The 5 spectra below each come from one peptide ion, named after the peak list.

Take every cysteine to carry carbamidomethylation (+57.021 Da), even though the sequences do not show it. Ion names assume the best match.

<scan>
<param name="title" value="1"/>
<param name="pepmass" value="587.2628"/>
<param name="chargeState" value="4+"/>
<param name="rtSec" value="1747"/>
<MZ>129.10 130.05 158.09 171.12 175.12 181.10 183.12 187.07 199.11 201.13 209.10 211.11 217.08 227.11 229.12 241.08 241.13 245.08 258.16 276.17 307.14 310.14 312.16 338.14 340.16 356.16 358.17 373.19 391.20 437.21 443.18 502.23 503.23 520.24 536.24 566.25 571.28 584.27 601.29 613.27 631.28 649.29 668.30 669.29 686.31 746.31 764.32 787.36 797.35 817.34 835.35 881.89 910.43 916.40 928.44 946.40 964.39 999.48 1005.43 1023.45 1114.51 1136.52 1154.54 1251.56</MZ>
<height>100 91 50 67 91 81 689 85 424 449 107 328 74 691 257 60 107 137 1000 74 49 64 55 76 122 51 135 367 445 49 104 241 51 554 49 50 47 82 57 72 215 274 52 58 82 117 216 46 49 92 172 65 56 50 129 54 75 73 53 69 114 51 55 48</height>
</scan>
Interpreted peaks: y1-NH3 (158.09), internal-PT-CO (171.12), y1 (175.12), internal-PT-H2O (181.10), internal-AD (187.07), internal-PT (199.11), a2 (201.13), internal-EP-H2O (209.10), b2-H2O (211.11), internal-DT (217.08), internal-EP (227.11), b2 (229.12), internal-ED (245.08), y2-H2O (258.16), y2 (276.17), b3-H2O (340.16), b3 (358.17), y3-H2O (373.19), y3 (391.20), b4-H2O (437.21), internal-PTED (443.18), y4-H2O (502.23), y4 (520.24), b5-H2O (566.25), internal-PTEDK (571.28), b5 (584.27), y16 3+ (631.28), y5 (649.29), internal-PEPTED (669.29), internal-PTEDKD (686.31), y6-H2O (746.31), y6 (764.32), y7-H2O (817.34), y7 (835.35), y15 2+ (881.89), y8-H2O (946.40), y8 (964.39), b10-H2O (1136.52), b10 (1154.54), b11-H2O (1251.56)
Leading candidate: EVEPEPTEDKDLEADEEDTR, probability 99%
PTMs: none; Error: +8.1 ppm; Protein match: Eukaryotic translation initiation factor 2 subunit 2 (EIF2S2, P20042); Precursor neutral mass: 2345.022 Da

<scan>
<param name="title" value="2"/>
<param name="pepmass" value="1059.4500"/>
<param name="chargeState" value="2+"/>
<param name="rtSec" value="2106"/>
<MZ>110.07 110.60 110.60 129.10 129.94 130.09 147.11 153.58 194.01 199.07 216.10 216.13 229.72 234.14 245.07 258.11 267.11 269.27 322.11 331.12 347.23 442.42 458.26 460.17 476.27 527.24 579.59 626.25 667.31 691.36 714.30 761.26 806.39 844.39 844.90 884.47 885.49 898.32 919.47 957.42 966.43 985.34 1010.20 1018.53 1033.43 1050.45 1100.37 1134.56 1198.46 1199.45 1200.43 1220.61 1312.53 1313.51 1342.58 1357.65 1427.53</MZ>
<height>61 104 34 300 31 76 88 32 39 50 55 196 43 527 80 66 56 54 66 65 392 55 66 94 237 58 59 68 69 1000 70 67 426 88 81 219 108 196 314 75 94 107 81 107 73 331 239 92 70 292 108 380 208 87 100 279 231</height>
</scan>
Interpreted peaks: Imm-H (110.07), y1-H2O (129.10), y1-NH3 (130.09), y1 (147.11), internal-SQ (216.10), y2-H2O (216.13), y2 (234.14), internal-DE (245.07), internal-QE (258.11), internal-EH (267.11), internal-ESN (331.12), y3 (347.23), y4-H2O (458.26), internal-ESNE (460.17), y4 (476.27), y6 (691.36), b7 (761.26), y7 (806.39), y15 2+ (844.39), b8 (898.32), y8 (919.47), y17-H2O 2+ (957.42), y17 2+ (966.43), b9 (985.34), y9 (1018.53), prec-H2O 2+ (1050.45), b10 (1100.37), b11 (1199.45), y11 (1220.61), b12 (1312.53), y12 (1357.65), b13 (1427.53)
Leading candidate: AN(+0.98)DESNEHSDVIDSQELSK, probability 98%
PTMs: deamidation on N2; Error: -8.4 ppm; Protein match: Osteopontin (SPP1, P10451); Precursor neutral mass: 2116.885 Da

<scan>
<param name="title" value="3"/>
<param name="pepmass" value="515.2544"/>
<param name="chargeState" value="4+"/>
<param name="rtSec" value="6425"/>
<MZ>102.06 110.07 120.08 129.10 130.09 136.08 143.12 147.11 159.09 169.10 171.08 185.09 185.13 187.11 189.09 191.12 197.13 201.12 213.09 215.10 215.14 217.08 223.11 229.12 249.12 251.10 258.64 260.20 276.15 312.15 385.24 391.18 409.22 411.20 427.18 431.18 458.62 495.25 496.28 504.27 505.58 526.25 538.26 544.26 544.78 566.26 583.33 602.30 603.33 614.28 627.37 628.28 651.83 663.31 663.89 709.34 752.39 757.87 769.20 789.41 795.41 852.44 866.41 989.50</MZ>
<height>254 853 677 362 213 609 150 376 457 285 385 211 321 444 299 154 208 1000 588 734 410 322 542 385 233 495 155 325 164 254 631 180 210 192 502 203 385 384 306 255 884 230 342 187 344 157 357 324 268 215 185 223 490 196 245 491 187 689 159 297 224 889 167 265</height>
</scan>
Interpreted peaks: Imm-H (110.07), y1-H2O (129.10), y1-NH3 (130.09), y1 (147.11), Imm-W (159.09), a2 (187.11), b2 (215.10), y2 (260.20), internal-PDV (312.15), internal-PDVD (427.18), y8 2+ (495.25), y13 3+ (505.58), b5-H2O (526.25), b5 (544.26), y9 2+ (544.78), y4 (583.33), y10 2+ (602.30), y11 2+ (651.83), internal-PDVDVH (663.31), y12 2+ (709.34), y13 2+ (757.87), y6 (795.41), y7 (852.44), y8 (989.50)
Leading candidate: VDIN(+0.98)TPDVDVHGPDWHLK, probability 98%
PTMs: deamidation on N4; Error: +1.5 ppm; Protein match: Neuroblast differentiation-associated protein AHNAK (AHNAK, Q09666); Precursor neutral mass: 2056.988 Da

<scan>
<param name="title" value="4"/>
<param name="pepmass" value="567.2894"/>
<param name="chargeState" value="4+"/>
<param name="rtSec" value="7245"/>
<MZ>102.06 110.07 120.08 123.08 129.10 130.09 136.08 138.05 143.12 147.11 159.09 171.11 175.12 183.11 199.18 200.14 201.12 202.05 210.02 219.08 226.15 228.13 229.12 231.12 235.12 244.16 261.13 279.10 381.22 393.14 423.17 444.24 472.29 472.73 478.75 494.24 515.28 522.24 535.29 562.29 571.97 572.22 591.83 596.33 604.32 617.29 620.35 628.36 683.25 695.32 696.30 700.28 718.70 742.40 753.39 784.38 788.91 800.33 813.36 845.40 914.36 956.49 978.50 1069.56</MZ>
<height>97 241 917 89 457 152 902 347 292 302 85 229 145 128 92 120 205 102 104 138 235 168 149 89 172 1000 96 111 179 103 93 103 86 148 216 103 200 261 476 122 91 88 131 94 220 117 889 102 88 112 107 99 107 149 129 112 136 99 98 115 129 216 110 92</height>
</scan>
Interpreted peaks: Imm-E (102.06), Imm-H (110.07), Imm-F (120.08), y1-H2O (129.10), y1-NH3 (130.09), Imm-Y (136.08), internal-IG-CO (143.12), y1 (147.11), internal-IG (171.11), internal-NI-CO (200.14), b2 (219.08), y2-H2O (226.15), internal-NI (228.13), internal-HP (235.12), y2 (244.16), internal-YD (279.10), y3 (381.22), internal-YDN (393.14), b4 (423.17), y8 2+ (478.75), a5 (494.24), b5 (522.24), y9 2+ (535.29), y10 2+ (591.83), y11 2+ (620.35), b7 (800.33), b8 (914.36), y8 (956.49)
Leading candidate: AM(+15.99)FGVYDNIGILGNFEKHPK, probability 99%
PTMs: oxidation on M2; Error: +1.4 ppm; Protein match: Large ribosomal subunit protein mL51 (MRPL51, Q4U2R6); Precursor neutral mass: 2265.128 Da

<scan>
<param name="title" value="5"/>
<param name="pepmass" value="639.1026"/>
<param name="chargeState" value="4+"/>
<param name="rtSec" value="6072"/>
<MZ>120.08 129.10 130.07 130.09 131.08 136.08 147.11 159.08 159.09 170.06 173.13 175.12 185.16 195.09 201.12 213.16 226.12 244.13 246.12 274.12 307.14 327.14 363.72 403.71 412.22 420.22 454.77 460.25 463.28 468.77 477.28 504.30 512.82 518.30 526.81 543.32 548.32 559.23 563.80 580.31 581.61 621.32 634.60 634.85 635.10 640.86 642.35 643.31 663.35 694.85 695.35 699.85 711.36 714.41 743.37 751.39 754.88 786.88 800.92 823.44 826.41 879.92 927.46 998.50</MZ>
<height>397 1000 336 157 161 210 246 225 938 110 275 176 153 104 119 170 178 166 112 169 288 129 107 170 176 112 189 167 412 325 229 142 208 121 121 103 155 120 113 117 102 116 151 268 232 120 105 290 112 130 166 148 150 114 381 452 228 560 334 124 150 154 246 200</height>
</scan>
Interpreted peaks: b2-NH3 2+ (120.08), y1-H2O (129.10), y1-NH3 (130.09), Imm-Y (136.08), y1 (147.11), y2 (307.14), b6 2+ (363.72), b7-NH3 2+ (412.22), y3 (420.22), b8-NH3 2+ (468.77), b8 2+ (477.28), b9-NH3 2+ (518.30), b9 2+ (526.81), y4 (548.32), y9 2+ (563.80), y10 2+ (621.32), prec-H2O 4+ (634.60), prec-NH3 4+ (634.85), prec-NH3 4+ iso1 (635.10), y5 (663.35), y11 2+ (694.85), y11 2+ iso1 (695.35), b12 2+ (714.41), y12 2+ (751.39), y13 2+ (800.92), b7-NH3 (823.44), y6 (826.41), y7 (927.46), y8 (998.50)
Leading candidate: VRDKLNNLVLFDKATYDKLCK, probability 99%
PTMs: only the fixed ones; Error: +1.1 ppm; Protein match: Small ribosomal subunit protein eS25 (RPS25, P62851); Precursor neutral mass: 2552.381 Da

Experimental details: This one is from Homo sapiens. The sample was digested using trypsin. Which fragmentation method? HCD.